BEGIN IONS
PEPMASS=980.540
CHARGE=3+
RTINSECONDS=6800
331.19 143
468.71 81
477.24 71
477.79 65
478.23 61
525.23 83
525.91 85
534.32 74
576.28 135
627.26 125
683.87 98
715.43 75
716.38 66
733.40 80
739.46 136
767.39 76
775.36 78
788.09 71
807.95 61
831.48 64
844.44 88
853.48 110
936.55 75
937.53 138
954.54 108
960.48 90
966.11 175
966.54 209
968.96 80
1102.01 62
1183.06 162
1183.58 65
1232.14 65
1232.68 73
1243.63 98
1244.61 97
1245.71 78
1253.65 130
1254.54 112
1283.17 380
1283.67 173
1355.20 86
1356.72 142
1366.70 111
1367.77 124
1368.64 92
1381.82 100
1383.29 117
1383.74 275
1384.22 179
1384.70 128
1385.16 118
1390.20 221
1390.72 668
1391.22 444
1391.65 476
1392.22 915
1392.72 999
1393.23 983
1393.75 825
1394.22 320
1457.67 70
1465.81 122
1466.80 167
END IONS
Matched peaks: y(2) 331.19, b(2) 477.24, b(6)++ 477.79, b(7)++ 534.32, b(3) 576.28, b(10)++ 683.87, y(6)-H2O 715.43, y(6) 733.40, b(4) 739.46, b(13)-H2O++ 831.48, y(7)-H2O or y(15)++ 844.44, b(5) 853.48, b(6)-H2O 936.55, b(6) 954.54, y(21)++ 1183.06, y(22)++ 1232.14, y(11)-NH3 1243.63, b(9) 1253.65, b(9) 13C 1254.54, y(23)++ 1283.17, y(12)-NH3 1356.72, b(10) 1366.70, b(23)++ 1383.74, y(13)-NH3 1457.67, b(11) 1465.81
Assignment: (tmtpro)-ATVYNTLGELVTLGEVLEVSTDRR, probability 99%
Mods: a TMTpro tag on the N-terminus
Calculated mass: 2938.5936 Da
Backbone bonds with an ion: 13 of 23
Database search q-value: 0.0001
Neutral mass: 2938.598 Da

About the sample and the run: The origin of the sample is Streptomyces formicae. Conditions of this sample: material: whole-cell biomass; medium: SFM agar; time: 5 days growth. Cleavage enzyme: trypsin. Fragment spectra were generated by CID and measured on Orbitrap Eclipse. Low-resolution MS/MS; allow 0.5 m/z on fragment masses.